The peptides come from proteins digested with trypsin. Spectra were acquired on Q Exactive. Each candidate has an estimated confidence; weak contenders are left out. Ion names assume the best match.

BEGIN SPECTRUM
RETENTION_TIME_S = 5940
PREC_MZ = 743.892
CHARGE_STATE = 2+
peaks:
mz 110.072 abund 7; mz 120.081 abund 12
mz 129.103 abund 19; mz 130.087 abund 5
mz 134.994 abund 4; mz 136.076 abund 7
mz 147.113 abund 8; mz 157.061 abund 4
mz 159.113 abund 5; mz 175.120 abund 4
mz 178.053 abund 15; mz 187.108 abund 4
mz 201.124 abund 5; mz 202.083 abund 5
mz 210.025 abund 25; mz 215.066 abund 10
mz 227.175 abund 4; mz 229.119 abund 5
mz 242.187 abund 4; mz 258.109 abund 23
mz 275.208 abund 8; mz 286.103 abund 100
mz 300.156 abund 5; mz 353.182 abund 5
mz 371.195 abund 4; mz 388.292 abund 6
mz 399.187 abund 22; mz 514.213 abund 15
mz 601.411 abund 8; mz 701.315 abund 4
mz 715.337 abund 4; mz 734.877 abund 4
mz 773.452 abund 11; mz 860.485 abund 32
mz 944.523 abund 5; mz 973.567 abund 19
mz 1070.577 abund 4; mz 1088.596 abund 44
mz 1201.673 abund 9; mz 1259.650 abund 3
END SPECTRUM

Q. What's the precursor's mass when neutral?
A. 1485.769 Da, obtained as 2 × (m/z − 1.00728).

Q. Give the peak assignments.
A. 147.113 [y1] | 275.208 [y2] | 388.292 [y3] | 773.452 [y8] | 860.485 [y9] | 973.567 [y10] | 1088.596 [y11] | 1201.673 [y12] | 215.066 [b2] | 286.103 [b3] | 399.187 [b4] | 514.213 [b5] | 129.103 [y1-H2O] | 130.087 [y1-NH3] | 1070.577 [y11-H2O] | 258.109 [a3] | 371.195 [a4] | 201.124 [LS internal] | 229.119 [ID internal] | 242.187 [LK internal] | 300.156 [DAI internal]

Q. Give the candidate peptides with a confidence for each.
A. (+42.01)-GDAIDLSGDGGVLKK
Reliability: very strong

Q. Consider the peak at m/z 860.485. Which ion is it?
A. Peak m/z 860.485 -> y9: the last 9 residues (SGDGGVLKK), charge 1+.

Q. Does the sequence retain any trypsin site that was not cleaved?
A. The number of missed sites is 1: after K14.